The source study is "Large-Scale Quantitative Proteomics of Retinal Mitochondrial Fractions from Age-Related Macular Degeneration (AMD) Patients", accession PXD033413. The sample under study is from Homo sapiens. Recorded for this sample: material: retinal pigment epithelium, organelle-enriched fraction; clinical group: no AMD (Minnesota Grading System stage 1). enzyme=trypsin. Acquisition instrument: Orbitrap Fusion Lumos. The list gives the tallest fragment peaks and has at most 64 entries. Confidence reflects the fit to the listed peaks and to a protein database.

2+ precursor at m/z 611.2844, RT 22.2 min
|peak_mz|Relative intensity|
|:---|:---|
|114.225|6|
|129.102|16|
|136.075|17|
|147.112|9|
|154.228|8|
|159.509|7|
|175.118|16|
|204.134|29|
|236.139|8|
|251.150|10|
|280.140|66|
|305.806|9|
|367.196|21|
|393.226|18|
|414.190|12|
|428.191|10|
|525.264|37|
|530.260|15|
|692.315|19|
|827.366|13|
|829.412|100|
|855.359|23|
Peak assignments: 147.112 y1 +K | 204.134 y2 +G | 367.196 y3 +Y | 530.260 y4 +Y | 525.264 y8(2+) | 692.315 b6 | 428.191 b7(2+) +Y | 129.102 y1-H2O | 136.075 imm. Y
Assignment: GDERPHYYGK, probability 99%
Calculated mass: 1220.5574 Da; Mass error: -2.6 ppm; Explained intensity: 37%; Bond coverage: 5 of 9; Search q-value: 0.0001; Taxon: Homo sapiens; Measured neutral mass: 1220.554 Da; Order taken from the database: G1-D2, E3-H6